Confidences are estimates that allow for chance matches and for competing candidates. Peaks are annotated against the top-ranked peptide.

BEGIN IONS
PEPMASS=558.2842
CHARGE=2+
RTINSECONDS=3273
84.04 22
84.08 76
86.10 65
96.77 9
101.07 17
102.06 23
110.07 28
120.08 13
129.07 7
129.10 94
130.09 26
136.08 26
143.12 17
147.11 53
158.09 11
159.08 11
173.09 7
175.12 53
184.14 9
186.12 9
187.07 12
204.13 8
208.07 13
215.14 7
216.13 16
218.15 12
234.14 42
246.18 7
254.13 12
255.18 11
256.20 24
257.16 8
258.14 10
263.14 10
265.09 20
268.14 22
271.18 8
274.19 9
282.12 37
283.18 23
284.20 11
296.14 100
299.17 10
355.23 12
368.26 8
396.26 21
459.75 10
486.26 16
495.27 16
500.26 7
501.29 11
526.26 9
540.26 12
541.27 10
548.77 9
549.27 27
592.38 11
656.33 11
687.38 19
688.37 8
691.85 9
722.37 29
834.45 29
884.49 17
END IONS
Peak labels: {"147.11": "y1 +K", "687.38": "y6", "834.45": "y7 +F", "282.12": "b2 +(+57.02)-SH", "129.10": "y1-H2O", "130.09": "y1-NH3", "257.16": "y2-H2O", "258.14": "y2-NH3", "254.13": "a2", "84.04": "imm(Q-NH3)", "84.08": "imm(K-NH3)", "86.10": "imm(L/I)", "101.07": "imm(Q)", "110.07": "imm(H)", "120.08": "imm(F)"}
Top candidate: (+57.02)-SHFGINQQK
Confidence: very low, 35%
Competing matches: SH(+57.02)FGINQQK - very low, 35%
Measured neutral mass: 1114.554 Da

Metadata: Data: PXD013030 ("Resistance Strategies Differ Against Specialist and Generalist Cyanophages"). Protease for the digest: trypsin. Fragmentation by HCD; spectra measured on Q Exactive.